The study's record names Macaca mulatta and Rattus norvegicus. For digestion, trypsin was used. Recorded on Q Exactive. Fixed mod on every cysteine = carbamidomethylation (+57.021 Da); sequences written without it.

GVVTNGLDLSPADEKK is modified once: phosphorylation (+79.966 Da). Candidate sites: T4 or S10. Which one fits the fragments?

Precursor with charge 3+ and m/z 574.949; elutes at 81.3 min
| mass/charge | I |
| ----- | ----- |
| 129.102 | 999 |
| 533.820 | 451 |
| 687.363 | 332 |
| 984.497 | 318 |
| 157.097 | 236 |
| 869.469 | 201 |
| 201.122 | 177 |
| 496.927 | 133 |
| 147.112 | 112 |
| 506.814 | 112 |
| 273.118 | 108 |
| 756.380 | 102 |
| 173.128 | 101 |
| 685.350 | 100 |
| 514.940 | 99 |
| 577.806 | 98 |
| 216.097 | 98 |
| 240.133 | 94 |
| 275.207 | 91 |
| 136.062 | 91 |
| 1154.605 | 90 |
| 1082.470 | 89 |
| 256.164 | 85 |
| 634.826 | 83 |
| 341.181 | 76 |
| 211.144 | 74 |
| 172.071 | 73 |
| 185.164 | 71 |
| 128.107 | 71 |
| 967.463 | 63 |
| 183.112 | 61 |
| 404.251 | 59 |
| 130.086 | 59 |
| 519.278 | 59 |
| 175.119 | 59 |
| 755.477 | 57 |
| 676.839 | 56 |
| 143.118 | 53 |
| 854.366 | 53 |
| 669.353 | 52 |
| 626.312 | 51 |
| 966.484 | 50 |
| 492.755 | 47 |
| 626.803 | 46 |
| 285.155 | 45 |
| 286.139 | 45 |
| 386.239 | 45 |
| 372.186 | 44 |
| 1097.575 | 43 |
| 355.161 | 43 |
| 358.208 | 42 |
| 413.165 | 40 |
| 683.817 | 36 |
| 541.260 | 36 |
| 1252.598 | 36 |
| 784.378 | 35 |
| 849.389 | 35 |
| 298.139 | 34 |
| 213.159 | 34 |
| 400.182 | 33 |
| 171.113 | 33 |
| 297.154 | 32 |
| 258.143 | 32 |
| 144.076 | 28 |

When tested against y7 at 854.366, y8 at 967.463 and y9 at 1082.470, the placement at S10 holds and the placement at T4 does not. It sits on S10: GVVTNGLDLS[+79.9663]PADEKK.

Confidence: 99%
Fragment matches:
- 147.112: y1
- 275.207: y2
- 404.251: y3
- 519.278: y4
- 687.363: y6
- 854.366: y7
- 967.463: y8
- 1082.470: y9
- 1252.598: y11
- 626.803: y11++
- 683.817: y12++
- 157.097: b2
- 256.164: b3
- 756.380: b8
- 869.469: b9
- 130.086: y1-NH3
- 386.239: y3-H2O
- 669.353: y6-H2O
- 984.497: y9-H3PO4
- 492.755: y9-H3PO4++
- 1097.575: y10-H3PO4
- 1154.605: y11-H3PO4
- 577.806: y11-H3PO4++
- 634.826: y12-H3PO4++
- 685.350: y13-H3PO4++
- 129.102: a2
- 143.118: int. GL-CO
- 144.076: int. NG-CO
- 171.113: int. GL
- 172.071: int. NG
- 173.128: int. VT-CO
- 183.112: int. VT-H2O
- 201.122: int. VT
- 216.097: int. TN
- 240.133: int. EK-H2O
- 258.143: int. EK
- 273.118: int. TNG
- 285.155: int. NGL
- 286.139: int. GLD
- 372.186: int. VTNG
- 400.182: int. NGLD
- 413.165: int. PADE
- 541.260: int. PADEK